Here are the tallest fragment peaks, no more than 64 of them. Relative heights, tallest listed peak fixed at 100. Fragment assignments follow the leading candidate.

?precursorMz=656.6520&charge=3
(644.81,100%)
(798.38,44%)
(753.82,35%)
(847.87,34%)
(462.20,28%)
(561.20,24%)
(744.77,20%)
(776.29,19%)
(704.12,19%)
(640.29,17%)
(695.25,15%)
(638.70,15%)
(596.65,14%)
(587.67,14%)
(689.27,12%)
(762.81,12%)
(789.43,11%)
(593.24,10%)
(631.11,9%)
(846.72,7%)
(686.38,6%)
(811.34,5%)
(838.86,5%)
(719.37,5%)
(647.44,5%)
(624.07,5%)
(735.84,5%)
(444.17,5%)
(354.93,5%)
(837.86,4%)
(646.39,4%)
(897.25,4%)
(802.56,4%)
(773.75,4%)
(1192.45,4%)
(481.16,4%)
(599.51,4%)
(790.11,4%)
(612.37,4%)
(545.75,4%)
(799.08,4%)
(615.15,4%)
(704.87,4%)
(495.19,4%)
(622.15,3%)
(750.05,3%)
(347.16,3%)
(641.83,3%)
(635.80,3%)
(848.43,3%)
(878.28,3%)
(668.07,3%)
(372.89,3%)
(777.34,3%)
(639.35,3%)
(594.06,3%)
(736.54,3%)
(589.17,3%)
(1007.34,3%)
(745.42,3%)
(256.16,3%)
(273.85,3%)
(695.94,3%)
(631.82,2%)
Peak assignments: y3 +ATR at 347.16, y4 +D at 462.20, y5 +V at 561.20, y6 +Q at 689.27, y7 +S at 776.29, y9^2 +GQ at 481.16, y10^2 +E at 545.75, y13^2 +HPI at 719.37, y14^2 +S at 762.81, y15^2 +A at 798.38, y16^2 +V at 847.87, b9 at 878.28, b10 +E at 1007.34, b12 +GQ at 1192.45, b12^2 at 596.65, b14^2 +SQ at 704.12, b15^2 +V at 753.82, b16^2 +D at 811.34, y15-H2O^2 at 789.43, b12-H2O^2 at 587.67, b13-H2O^2 at 631.11, b14-H2O^2 at 695.25, b15-H2O^2 at 744.77, y11-H2O^2 or y17-H2O^3 at 593.24, b13^2 or a7 at 640.29, y7 M+1 at 777.34
Top hit: DGTVASHPIEGQSQVDATR - 0.99
Modifications: none
Formula: C80H130N26O32
Share of listed intensity explained: 60%
Bonds covered: 11 of 18
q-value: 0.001
Neutral mass: 1966.934 Da
Termini: one end was not made by the enzyme
Residues the ladder does not order: D1-T3, H7-I9, G11-Q12, A17-R19

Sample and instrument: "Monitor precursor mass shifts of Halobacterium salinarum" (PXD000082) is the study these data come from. The study covers Halobacterium salinarum and Homo sapiens. Recorded for this sample: strain: NRC-1; material: gas vesicle-depleted cell lysate; medium: complex Halobacterium medium with trace metals (CM+). The sample was digested using trypsin. Instrument: LTQ Orbitrap, CID. MS2 resolution: low (0.5 m/z tolerance).